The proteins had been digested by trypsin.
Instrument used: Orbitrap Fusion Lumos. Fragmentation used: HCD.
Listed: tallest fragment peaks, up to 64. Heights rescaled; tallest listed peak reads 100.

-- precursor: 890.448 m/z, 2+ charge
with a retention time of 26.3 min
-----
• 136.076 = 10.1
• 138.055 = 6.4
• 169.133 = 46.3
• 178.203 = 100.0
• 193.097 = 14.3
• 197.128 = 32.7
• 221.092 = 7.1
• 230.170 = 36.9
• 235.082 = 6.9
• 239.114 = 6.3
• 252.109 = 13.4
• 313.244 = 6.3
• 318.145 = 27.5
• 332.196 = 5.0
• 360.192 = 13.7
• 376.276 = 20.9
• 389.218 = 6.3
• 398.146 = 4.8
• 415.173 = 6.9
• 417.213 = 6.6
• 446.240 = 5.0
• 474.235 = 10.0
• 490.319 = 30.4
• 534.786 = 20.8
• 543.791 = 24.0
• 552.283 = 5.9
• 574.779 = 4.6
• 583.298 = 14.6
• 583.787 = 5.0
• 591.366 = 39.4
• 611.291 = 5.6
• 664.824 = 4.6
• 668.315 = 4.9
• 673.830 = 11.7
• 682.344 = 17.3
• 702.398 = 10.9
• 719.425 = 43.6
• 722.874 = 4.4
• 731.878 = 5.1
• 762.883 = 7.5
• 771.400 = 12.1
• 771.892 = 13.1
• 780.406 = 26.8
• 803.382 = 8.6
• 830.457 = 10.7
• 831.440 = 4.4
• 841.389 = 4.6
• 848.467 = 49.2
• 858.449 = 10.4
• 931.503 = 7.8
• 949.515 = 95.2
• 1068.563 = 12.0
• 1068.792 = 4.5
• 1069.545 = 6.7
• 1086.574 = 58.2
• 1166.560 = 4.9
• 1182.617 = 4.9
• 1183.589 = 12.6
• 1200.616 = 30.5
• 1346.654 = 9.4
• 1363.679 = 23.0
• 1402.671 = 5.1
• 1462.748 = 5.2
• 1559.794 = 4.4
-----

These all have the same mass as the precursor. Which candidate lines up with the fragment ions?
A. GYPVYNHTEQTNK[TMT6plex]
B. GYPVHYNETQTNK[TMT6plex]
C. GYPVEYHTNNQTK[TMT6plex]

A fits best.

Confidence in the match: 99%
What each peak is:
136.08 imm Y
169.13 internal PV-CO
193.10 a2+
197.13 internal PV
221.09 b2+
230.17 intact tag
239.11 internal HT
252.11 internal NH
318.15 b3+
360.19 internal YPV
376.28 y1+
389.22 a4+
415.17 internal YNH
417.21 b4+
474.24 internal PVYN
490.32 y2+
534.79 y7-H2O++
543.79 y7++
591.37 y3+
611.29 internal PVYNH
673.83 y9-NH3++
682.34 y9++
702.40 y4-NH3+
719.43 y4+
722.87 y10-H2O++
731.88 y10++
771.40 y11-H2O++
771.89 y11-NH3++
780.41 y11++
830.46 y5-H2O+
831.44 y5-NH3+
848.47 y5+
931.50 y6-H2O+
949.52 y6+
1068.56 y7-H2O+
1069.55 y7-NH3+
1086.57 y7+
1182.62 y8-H2O+
1183.59 y8-NH3+
1200.62 y8+
1346.65 y9-NH3+
1363.68 y9+
1462.75 y10+
1559.79 y11+